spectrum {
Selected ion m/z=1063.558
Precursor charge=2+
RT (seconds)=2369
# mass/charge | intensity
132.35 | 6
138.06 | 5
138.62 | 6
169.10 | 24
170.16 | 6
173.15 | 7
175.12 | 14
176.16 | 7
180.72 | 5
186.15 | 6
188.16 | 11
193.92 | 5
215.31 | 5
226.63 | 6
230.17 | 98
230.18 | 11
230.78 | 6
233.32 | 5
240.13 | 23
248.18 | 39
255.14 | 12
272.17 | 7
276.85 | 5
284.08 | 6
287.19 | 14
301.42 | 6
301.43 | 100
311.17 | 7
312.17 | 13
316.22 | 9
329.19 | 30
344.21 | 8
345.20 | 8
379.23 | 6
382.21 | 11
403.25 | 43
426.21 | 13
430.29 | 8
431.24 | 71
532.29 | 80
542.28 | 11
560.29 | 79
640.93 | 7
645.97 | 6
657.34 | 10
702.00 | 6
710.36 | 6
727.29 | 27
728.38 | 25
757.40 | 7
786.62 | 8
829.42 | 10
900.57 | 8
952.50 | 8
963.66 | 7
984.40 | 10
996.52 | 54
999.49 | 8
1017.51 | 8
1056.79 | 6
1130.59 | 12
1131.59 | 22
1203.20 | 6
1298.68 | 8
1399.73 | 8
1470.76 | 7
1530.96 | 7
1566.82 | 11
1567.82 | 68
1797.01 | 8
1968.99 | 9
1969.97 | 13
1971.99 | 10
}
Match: [TMT6plex]-GGSEPATSTLPAAAAATNGPR 0.99
Mods: a TMT 6/10/11-plex tag on the N-terminus
Theoretical neutral mass: 2125.0966 Da
Bond coverage: 14 of 20
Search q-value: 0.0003
Protein match: Ras-related protein Rab-26 (Rab26, Q504M8)
Location: 11-31
Measured neutral mass: 2125.101 Da
Residues the ladder does not order: S8-T9, P11-A12, A14-N18
What each peak is: y1 at 175.12, whole tag at 230.17, int PAA at 240.13, y2-NH3 at 255.14, y2 at 272.17, b1 at 287.19, int PAAA at 311.17, y3-NH3 at 312.17, a2 at 316.22, y3 at 329.19, b2 at 344.21, int PAAAA at 382.21, a3 at 403.25, y4-NH3 at 426.21, b3 at 431.24, a4 at 532.29, b4-H2O at 542.28, b4 at 560.29, b5 at 657.34, b6-H2O at 710.36, b6 at 728.38, y8 at 757.40, b7 at 829.42, y11 at 996.52, b9-H2O at 999.49, b9 at 1017.51, b10 at 1130.59, b12 at 1298.68, y17 at 1566.82

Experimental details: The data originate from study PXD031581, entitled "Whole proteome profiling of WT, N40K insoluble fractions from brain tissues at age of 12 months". The sample is from Mus musculus. Sample conditions: run type: fraction series; material: hippocampus; time: 12 months of age; extract: RIPA-insoluble fraction (8 M urea, 2% SDS); tmt mix: wild type and N40K transgenic; fraction: 29. The protease used was trypsin. Instrument: Q Exactive HF (fragmentation by HCD).